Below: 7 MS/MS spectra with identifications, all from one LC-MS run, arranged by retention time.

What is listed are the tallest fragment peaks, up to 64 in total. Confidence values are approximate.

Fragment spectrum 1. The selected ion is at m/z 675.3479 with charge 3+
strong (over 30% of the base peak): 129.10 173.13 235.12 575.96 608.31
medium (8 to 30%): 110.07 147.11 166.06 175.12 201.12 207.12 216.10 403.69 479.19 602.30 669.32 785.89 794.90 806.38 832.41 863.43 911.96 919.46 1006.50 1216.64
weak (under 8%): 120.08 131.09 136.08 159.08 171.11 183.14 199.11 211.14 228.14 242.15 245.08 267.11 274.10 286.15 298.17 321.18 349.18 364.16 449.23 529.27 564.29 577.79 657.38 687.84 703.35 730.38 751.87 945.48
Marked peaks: {"y1 +K": 147.11, "y3 +SS": 321.18, "y4 +Q": 449.23, "y6 +GY": 669.32, "y7 +H": 806.38, "y7^2": 403.69, "y8 +L": 919.46, "y9 +S": 1006.50, "y11 +PL": 1216.64, "y13^2 +DK": 730.38, "y14^2 +E": 794.90, "y15^2 +H": 863.43, "y15^3": 575.96, "y16^2 +P": 911.96, "y16^3": 608.31, "y14-H2O^2": 785.89, "a2": 173.13, "internal PHE": 364.16, "internal PHED": 479.19, "Imm-H": 110.07, "Imm-Y": 136.08}
Peptide: SLPHEDKPLSLHGYQSSK picked at isotope +1 [confident]

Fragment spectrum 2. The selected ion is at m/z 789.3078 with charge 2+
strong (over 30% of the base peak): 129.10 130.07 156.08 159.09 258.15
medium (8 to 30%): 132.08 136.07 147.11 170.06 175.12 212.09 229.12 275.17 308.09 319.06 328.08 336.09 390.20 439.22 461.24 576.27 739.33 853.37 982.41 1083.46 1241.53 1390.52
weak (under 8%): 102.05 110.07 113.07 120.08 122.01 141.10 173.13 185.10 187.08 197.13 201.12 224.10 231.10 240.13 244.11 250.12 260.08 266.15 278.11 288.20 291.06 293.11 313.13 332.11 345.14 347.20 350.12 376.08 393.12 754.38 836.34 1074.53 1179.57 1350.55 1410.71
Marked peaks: {"y1 +K": 147.11, "y2 +Q": 275.17, "y3 +D": 390.20, "y4 +A": 461.24, "y5 +D": 576.27, "y6 +Y": 739.33, "y7 +N": 853.37, "y8 +E": 982.41, "y9 +T": 1083.46, "y11 +GT": 1241.53, "y12 +C(mmts)": 1390.52, "b2 +WC(mmts)": 336.09, "y2-NH3": 258.15, "y7-NH3": 836.34, "a2": 308.09, "internal TE": 231.10, "internal NY-CO": 250.12, "internal NY": 278.11, "internal TEN": 345.14, "Imm-Y": 136.07, "Imm-W": 159.09}
Peptide: WC(mmts)GTTENYDADQK picked at isotope +1 [confident]

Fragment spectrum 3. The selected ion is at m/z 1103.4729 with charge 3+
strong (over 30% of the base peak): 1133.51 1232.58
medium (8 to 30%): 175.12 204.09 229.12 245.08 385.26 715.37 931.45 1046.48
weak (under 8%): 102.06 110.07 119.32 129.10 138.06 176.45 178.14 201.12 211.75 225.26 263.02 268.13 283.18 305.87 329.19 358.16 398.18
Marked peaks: {"y1 +R": 175.12, "y3 +PL": 385.26, "y6 +SNE": 715.37, "y8 +SE": 931.45, "y9 +D": 1046.48, "y10 +S": 1133.51, "y11 +V": 1232.58, "b2 +ID": 229.12, "b3 +E": 358.16, "a2": 201.12, "internal DE": 245.08, "internal PYH": 398.18, "Imm-E": 102.06, "Imm-H": 110.07}
Peptide: IDEPSTPYHSMVGDDDEDAVSDSESNEPLR picked at isotope +2 [fairly confident]

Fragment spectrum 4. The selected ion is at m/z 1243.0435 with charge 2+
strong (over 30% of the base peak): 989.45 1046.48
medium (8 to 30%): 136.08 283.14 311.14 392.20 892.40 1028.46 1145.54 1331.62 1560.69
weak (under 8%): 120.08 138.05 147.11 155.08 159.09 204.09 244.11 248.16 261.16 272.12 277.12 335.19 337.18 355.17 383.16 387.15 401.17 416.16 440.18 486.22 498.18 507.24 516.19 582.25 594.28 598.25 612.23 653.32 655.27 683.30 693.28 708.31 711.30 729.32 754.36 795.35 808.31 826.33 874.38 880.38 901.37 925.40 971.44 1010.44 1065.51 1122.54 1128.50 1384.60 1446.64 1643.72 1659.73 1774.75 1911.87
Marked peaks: {"y1 +K": 147.11, "y2 +T": 248.16, "y3 +S": 335.19, "y5 +DG": 507.24, "y6 +S": 594.28, "y7 +N": 708.31, "y8 +S": 795.35, "y9 +P": 892.40, "y10 +P": 989.45, "y11 +G": 1046.48, "y12 +V": 1145.54, "y13 +W": 1331.62, "y14 +D": 1446.64, "y15 +N": 1560.69, "y16 +V": 1659.73, "y17 +D": 1774.75, "b2 +YF": 311.14, "b3 +E": 440.18, "b5 +N(deam)G": 612.23, "b6 +V": 711.30, "b7 +D": 826.33, "b8 +V": 925.40, "y9-H2O": 874.38, "y10-H2O": 971.44, "y11-H2O": 1028.46, "y12-NH3": 1128.50, "b6-H2O": 693.28, "b7-H2O": 808.31, "a2": 283.14, "a6": 683.30, "internal GP": 155.08, "internal N(deam)GV": 272.12, "internal FE": 277.12, "internal N(deam)GVD": 387.15, "internal EN(deam)GV": 401.17, "internal NDW": 416.16, "internal PPSNSD": 598.25, "Imm-F": 120.08, "Imm-Y": 136.08, "Imm-W": 159.09}
Peptide: YFEN(deam)GVDVNDWVGPPSNSDGSTK [fairly confident]

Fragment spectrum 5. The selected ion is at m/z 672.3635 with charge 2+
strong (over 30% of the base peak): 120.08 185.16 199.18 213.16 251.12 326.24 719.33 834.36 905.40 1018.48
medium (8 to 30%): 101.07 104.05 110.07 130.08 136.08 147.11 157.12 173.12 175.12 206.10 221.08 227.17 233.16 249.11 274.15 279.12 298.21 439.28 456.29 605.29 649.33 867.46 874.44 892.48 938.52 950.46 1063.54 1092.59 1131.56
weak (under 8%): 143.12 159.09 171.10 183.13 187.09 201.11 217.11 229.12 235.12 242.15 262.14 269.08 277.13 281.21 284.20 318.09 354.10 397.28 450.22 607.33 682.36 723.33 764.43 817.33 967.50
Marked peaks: {"y1 +R": 175.12, "y4 +PAL": 456.29, "y5 +C(mmts)": 605.29, "y6 +N": 719.33, "y7 +N(deam)": 834.36, "y8 +A": 905.40, "y9 +L": 1018.48, "y10 +I": 1131.56, "b2 +LV": 213.16, "b3 +I": 326.24, "y7-NH3": 817.33, "internal IL-CO": 199.18, "internal IL": 227.17, "internal ILA": 298.21, "internal C(mmts)PA": 318.09, "internal VILA": 397.28}
Peptide: LVILAN(deam)NC(mmts)PALR [confident]

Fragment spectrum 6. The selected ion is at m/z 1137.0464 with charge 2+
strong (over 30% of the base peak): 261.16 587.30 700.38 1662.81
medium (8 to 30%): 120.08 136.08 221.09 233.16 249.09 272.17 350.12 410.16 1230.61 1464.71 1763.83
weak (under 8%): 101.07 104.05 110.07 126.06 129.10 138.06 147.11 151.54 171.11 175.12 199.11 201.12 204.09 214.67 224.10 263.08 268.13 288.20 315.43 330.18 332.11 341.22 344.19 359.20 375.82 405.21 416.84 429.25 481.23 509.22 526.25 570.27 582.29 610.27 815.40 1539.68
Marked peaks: {"y1 +R": 175.12, "y2 +P": 272.17, "y3 +S": 359.20, "y5 +PM": 587.30, "y6 +L": 700.38, "y7 +D": 815.40, "y11": 1230.61, "y13 +SF": 1464.71, "y15 +PT": 1662.81, "y16 +T": 1763.83, "b2 +FI": 261.16, "b3 +C(mmts)": 410.16, "b4 +V": 509.22, "b5 +T": 610.27, "y5-NH3": 570.27, "a2": 233.16, "a4": 481.23, "internal TP-CO": 171.11, "internal TP": 199.11, "internal VT": 201.12, "internal C(mmts)VT-H2O": 332.11, "internal C(mmts)VT": 350.12, "Imm-M": 104.05, "Imm-F": 120.08}
Peptide: FIC(mmts)VTPTSFSNTIDLPMSPR picked at isotope +1 [confident]

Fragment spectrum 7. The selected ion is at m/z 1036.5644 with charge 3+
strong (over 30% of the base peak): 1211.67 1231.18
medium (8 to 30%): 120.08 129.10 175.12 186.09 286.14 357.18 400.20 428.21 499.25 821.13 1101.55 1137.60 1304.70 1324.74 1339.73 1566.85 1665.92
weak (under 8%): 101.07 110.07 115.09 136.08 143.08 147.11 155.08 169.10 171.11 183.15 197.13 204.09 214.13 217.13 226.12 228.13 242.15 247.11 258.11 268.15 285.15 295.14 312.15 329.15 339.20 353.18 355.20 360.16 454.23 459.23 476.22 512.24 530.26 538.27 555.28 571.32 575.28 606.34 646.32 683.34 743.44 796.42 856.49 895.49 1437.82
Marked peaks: {"y1 +R": 175.12, "y6": 743.44, "y10": 1211.67, "y10^2": 606.34, "y22^2": 1231.18, "b3 +ADV": 286.14, "b4 +A": 357.18, "b5 +A": 428.21, "b6 +A": 499.25, "b7 +F": 646.32, "internal AA-CO": 115.09, "internal AA": 143.08, "internal PG": 155.08, "internal VA": 171.11, "internal LN": 228.13, "internal QL": 242.15, "internal EQ": 258.11, "internal AEQ": 329.15, "internal PGLS": 355.20, "internal PGLSAE": 555.28, "Imm-Q": 101.07, "Imm-F": 120.08}
Peptide: ADVAAAFPGLSAEQLVELIPNKEELNVIR picked at isotope +1 [fairly confident]

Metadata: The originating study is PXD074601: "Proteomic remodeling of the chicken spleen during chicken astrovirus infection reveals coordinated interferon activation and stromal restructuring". Organism(s): Gallus gallus. The sample: strain: specific-pathogen-free White Leghorn; material: spleen; time: 4 days post-infection. Digestion of the proteins employed trypsin. The spectra were recorded on Q Exactive.